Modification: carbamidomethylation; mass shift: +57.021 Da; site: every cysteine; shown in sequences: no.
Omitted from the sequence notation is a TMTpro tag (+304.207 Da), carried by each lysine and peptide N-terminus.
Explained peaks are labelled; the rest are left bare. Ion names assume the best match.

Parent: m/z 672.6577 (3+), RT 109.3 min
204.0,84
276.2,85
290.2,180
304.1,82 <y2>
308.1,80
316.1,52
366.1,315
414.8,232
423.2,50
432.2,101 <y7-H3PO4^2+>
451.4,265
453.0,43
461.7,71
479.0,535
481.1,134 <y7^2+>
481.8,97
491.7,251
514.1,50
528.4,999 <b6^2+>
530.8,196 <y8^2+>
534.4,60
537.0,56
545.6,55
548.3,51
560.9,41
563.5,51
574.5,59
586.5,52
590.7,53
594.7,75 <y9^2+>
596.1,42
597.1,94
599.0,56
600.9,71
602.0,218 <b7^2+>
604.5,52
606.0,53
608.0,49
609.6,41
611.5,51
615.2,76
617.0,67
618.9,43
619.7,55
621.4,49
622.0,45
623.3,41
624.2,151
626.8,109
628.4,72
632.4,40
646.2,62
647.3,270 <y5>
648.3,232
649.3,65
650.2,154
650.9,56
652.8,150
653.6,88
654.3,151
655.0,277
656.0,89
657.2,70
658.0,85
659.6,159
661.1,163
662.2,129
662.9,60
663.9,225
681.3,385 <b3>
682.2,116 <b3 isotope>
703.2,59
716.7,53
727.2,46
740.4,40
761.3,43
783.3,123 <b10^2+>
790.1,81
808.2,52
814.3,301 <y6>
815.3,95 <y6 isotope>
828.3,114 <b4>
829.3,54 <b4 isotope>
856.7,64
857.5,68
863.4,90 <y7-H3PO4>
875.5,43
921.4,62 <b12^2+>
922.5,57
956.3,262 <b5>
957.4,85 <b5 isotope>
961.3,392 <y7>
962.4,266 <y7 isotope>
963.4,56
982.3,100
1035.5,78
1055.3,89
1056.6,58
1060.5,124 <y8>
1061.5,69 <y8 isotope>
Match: DNFFQVFS(ph)PVFER (almost certain, 99%)
Chemical formula: C86[13C]7H132N19[15N]2O27P
Monoisotopic mass: 2014.9515 Da
Share of listed intensity explained: 39%
Observed mass: 2014.951 Da
Order not shown by the fragments: D1-F3, P9-V10

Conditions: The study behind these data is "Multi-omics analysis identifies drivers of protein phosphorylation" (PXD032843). Sampled organism(s): Mus musculus. Conditions of this sample: strain: Collaborative Cross strains (mixed in multiplex); material: kidney; treatment: fasted 6 hours; extract: Fe-NTA phosphopeptide enrichment; multiplexed samples: male and female mice of 58 Collaborative Cross strains plus pooled reference. Protease used: Lys-C. The experiment used CID for fragmentation. Low-resolution MS/MS; allow 0.5 m/z on fragment masses.